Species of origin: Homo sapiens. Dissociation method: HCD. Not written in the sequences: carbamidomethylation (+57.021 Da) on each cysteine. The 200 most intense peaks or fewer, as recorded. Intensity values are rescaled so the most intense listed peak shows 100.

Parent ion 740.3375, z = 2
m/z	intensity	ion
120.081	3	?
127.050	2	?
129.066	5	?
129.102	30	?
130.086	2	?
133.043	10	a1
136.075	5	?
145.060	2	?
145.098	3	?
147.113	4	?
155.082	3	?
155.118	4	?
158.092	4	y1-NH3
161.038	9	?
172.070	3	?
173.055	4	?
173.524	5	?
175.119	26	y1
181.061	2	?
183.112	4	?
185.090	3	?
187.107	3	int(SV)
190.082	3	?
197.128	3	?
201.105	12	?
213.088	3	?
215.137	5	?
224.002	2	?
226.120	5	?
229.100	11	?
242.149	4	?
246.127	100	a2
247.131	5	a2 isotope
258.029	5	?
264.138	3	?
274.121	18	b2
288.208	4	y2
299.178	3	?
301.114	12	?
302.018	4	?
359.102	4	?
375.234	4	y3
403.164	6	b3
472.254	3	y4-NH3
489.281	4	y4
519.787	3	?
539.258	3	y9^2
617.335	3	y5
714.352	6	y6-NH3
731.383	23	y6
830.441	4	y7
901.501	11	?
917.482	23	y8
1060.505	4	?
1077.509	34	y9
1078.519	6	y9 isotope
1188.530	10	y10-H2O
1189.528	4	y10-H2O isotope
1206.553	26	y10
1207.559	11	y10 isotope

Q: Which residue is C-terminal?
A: Arginine, written R.

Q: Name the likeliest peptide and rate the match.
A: CIECSVNQNSIR (prob. 99%)

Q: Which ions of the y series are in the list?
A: y1, y2, y3, y4, y5, y6, y7, y8, y9 and y10.

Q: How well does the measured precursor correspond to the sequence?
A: m/z calculated: 740.3376. Resulting error: -0.1 ppm.

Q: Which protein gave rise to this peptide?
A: Ataxin-10 (ATXN10, Q9UBB4), residues 92 to 103.